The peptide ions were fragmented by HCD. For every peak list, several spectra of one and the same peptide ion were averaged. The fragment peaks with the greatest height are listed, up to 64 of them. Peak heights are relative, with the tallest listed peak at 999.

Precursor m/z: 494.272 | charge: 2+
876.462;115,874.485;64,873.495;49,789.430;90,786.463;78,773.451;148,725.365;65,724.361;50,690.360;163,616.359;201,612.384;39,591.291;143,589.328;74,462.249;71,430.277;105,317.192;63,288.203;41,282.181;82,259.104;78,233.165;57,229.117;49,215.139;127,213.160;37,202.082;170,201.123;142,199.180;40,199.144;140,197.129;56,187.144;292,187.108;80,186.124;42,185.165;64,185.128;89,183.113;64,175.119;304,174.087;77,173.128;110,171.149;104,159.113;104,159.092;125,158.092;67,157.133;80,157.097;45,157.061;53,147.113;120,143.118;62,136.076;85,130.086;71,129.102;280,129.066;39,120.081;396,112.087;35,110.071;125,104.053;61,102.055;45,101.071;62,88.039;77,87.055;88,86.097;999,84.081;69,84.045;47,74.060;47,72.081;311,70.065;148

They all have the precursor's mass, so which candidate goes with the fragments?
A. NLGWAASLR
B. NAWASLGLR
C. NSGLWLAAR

Answer: C

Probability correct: 0.99
Matched peaks: {"L/I immonium": 86.097, "a1": 87.055, "R-NH3 immonium": 112.087, "y1-NH3": 158.092, "W immonium": 159.092, "a2": 174.087, "y1": 175.119, "b2": 202.082, "b3": 259.104, "y3": 317.192, "y4": 430.277, "y5": 616.359, "b7-NH3": 725.365, "y7": 786.463, "y8": 873.495}